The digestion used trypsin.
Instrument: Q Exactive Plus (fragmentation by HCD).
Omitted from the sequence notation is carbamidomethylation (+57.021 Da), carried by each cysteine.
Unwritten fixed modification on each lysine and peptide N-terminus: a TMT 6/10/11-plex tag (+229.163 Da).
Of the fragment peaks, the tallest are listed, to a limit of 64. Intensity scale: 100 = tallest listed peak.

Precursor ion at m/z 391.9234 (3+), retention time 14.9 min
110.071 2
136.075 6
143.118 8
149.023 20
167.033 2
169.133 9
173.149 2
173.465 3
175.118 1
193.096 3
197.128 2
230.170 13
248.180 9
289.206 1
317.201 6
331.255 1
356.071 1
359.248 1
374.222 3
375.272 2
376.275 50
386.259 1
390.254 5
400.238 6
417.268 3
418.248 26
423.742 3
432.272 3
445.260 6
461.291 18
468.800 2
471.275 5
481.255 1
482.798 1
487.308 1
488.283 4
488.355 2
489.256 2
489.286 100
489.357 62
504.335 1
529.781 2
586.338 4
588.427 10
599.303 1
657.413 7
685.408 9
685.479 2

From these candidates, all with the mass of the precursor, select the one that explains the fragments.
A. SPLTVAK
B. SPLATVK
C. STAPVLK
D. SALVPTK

(C)
Series b and y, matched ions: 2 for A, 2 for B, 9 for C and 2 for D.

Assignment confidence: secure, 99%
Peak labels: 169.133 is internal PV-CO, 197.128 is internal PV, 230.170 is cleaved tag, 289.206 is a1, 317.201 is b1, 359.248 is y1-NH3, 376.275 is y1, 390.254 is a2, 400.238 is b2-H2O, 418.248 is b2, 461.291 is a3, 471.275 is b3-H2O, 489.286 is b3, 489.357 is y2, 586.338 is b4, 588.427 is y3, 657.413 is a5, 685.408 is b5, 685.479 is y4